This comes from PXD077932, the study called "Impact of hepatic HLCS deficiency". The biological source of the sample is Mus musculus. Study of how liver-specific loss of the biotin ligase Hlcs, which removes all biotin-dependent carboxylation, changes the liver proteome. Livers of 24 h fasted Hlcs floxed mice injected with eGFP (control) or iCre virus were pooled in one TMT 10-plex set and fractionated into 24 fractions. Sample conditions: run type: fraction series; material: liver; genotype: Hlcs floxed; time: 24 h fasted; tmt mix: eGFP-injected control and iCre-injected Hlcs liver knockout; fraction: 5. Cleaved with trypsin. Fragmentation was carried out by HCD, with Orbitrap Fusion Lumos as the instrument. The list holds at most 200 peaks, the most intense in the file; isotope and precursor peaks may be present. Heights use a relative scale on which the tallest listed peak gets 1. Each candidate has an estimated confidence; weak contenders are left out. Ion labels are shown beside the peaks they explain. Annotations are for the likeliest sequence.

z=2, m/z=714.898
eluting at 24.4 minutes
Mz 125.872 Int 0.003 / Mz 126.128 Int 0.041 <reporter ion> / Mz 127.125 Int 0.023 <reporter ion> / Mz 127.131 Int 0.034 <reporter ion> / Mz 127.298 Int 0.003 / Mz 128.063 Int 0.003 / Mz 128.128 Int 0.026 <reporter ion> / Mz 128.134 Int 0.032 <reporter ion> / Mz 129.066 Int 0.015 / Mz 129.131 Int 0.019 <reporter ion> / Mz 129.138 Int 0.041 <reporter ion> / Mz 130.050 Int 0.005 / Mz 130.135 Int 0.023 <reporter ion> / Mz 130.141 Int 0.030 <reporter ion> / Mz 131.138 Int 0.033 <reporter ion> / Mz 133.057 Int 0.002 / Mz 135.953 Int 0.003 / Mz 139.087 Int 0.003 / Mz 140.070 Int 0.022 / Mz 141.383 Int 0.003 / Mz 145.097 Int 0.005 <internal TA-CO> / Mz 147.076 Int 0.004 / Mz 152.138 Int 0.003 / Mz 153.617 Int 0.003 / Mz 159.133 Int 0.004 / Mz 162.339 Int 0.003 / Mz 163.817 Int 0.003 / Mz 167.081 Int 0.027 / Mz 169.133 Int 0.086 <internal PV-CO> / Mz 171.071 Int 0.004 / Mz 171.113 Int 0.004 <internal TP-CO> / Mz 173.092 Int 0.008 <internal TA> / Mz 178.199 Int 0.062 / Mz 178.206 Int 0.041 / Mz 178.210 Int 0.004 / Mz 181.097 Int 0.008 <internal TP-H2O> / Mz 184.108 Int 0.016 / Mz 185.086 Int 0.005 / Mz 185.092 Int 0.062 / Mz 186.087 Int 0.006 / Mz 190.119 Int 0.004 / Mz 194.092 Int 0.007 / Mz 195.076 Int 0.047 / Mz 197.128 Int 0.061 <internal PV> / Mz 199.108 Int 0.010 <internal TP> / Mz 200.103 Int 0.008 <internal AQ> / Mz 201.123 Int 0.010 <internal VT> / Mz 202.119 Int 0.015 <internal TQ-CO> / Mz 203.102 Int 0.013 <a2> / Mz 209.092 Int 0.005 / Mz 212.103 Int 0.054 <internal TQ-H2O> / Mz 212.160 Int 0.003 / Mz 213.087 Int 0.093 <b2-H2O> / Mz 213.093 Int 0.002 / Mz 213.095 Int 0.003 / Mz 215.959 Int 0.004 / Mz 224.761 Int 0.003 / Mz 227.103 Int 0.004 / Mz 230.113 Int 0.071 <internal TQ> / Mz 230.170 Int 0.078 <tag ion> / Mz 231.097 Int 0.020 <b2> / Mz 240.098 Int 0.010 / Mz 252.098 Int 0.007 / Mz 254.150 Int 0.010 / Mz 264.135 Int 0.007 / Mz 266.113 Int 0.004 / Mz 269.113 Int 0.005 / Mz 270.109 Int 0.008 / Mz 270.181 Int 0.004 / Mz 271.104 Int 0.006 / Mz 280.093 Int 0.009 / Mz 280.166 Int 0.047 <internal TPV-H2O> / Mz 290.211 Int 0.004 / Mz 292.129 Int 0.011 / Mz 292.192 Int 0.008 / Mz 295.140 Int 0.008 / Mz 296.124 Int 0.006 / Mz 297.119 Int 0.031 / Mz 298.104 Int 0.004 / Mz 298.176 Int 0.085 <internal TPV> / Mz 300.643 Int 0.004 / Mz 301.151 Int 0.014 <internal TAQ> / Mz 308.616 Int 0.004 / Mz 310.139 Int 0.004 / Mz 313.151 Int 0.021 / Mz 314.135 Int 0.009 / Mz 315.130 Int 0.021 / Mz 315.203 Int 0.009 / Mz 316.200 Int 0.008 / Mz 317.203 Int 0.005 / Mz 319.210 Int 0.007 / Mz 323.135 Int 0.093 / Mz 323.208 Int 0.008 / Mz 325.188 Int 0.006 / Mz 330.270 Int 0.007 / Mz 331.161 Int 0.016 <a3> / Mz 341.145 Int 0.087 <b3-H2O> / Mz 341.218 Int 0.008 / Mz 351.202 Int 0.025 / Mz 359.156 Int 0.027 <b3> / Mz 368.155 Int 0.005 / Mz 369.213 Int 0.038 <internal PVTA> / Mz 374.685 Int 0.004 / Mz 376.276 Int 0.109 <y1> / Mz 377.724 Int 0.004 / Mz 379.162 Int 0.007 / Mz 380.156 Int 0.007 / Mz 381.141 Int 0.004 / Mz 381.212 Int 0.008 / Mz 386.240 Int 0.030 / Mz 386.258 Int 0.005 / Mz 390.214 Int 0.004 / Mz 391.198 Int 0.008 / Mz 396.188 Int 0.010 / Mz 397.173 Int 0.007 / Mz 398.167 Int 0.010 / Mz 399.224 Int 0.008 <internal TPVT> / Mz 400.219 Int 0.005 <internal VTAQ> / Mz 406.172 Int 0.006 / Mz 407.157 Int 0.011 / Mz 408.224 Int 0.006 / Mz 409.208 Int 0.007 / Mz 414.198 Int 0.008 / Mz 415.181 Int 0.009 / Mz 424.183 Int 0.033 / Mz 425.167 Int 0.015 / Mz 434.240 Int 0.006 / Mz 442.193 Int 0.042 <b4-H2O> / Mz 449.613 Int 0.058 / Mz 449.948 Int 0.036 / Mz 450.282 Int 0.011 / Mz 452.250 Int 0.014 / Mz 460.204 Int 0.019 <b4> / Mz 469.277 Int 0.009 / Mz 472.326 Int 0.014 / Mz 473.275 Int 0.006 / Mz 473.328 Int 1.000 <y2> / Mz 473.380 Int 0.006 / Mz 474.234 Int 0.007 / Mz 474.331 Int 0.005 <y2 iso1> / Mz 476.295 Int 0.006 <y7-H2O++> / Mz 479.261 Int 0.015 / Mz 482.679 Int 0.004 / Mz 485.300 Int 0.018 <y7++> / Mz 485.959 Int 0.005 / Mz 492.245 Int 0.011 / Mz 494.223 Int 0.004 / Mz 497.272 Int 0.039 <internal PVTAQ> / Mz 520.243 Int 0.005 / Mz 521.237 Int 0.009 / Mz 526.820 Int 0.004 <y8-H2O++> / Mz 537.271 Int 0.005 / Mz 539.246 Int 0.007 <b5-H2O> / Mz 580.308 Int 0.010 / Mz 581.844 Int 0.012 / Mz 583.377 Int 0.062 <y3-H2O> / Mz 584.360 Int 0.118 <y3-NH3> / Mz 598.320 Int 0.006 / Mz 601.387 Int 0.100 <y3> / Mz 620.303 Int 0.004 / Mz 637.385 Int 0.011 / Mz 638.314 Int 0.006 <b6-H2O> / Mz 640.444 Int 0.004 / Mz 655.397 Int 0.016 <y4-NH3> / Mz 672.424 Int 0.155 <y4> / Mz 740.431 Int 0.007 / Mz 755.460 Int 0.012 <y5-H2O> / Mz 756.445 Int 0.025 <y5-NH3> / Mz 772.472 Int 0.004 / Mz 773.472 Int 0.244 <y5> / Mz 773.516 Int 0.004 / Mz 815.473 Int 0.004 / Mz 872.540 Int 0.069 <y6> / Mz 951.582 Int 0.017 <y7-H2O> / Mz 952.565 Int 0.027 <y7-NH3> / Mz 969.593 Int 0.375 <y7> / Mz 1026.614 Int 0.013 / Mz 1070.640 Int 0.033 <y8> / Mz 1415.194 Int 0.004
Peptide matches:
1) ETQTPVTAQPK[TMT6plex] [0.99]
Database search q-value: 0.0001
Protein's organism: Mus musculus